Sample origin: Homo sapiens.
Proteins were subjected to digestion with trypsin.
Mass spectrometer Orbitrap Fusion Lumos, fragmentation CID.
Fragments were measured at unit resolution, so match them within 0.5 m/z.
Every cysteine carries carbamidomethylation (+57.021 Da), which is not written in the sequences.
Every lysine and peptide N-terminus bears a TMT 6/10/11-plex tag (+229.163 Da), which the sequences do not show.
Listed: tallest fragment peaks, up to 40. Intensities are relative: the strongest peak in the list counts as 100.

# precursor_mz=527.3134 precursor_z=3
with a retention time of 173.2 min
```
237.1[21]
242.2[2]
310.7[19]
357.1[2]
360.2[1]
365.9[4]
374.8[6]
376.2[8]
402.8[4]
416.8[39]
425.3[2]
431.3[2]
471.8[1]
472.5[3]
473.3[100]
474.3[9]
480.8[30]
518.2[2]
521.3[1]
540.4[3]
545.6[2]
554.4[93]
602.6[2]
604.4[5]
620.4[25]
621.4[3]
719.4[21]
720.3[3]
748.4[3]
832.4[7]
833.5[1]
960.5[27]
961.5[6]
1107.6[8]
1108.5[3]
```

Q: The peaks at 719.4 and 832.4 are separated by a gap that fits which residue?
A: Observed difference: 113.0. Matching residue: leucine or isoleucine (L/I). Residue mass: 113.1.

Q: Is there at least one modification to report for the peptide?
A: None.

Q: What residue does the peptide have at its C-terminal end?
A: It is lysine (K).

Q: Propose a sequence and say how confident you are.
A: NFIDIQFPK
Chance of being right: 99%
Next best: none

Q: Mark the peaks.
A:
237.1  y2^2
310.7  y3^2
374.8  y4^2
376.2  y1
416.8  b5^2
473.3  y2
480.8  b6^2
554.4  b7^2
604.4  b3
620.4  y3
621.4  y3 isotope
719.4  b4
720.3  b4 isotope
748.4  y4
832.4  b5
833.5  b5 isotope
960.5  b6
961.5  b6 isotope
1107.6  b7
1108.5  b7 isotope